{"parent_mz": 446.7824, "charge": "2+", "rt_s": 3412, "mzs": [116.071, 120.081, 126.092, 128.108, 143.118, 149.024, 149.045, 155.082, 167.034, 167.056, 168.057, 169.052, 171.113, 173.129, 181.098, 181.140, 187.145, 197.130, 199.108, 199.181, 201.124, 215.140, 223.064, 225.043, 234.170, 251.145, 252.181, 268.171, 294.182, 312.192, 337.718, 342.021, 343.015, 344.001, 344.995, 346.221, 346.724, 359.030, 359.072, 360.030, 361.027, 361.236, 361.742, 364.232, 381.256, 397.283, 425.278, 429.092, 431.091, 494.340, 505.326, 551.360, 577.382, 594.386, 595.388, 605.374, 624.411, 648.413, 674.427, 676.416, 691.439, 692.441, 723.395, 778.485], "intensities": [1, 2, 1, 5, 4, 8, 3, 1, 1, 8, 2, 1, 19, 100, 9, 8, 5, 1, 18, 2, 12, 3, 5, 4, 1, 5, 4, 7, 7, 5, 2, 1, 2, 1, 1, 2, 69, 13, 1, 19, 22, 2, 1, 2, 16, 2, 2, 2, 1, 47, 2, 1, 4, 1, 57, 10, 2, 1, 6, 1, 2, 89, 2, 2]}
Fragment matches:
- 173.129: a2
- 692.441: y6
- 346.724: y6++
- 595.388: y5
- 494.340: y4
- 171.113: int. PT-CO
- 199.108: int. PT
- 381.256: y3
- 201.124: b2
- 181.098: int. PT-H2O
- 181.140: y1
- 294.182: int. IPT-H2O
- 268.171: y2
- 674.427: y6-H2O
- 312.192: int. IPT
- 187.145: int. TL-CO
- 251.145: y2-NH3
- 577.382: y5-H2O
- 215.140: int. TL
- 364.232: y3-NH3
- 337.718: y6-H2O++
- 425.278: int. IPTL
- 197.130: int. TL-H2O
Match: SIPTLISR(+6) [0.99]
Elemental formula: C33[13C]6H71N11O12
Cleavages seen: 6 of 7
Protein match: Regulator of chromosome condensation (RCC1, P18754)
Taxon: Homo sapiens
Order taken from the database: S1-I2

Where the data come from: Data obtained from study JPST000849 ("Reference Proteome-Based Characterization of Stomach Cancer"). The specimen is from Homo sapiens. Sample conditions: strain: MKN-74; material: cells; health: stomach cancer; fraction: fraction 7. Proteolysis was carried out with trypsin. MS/MS on Q Exactive, fragmentation by HCD.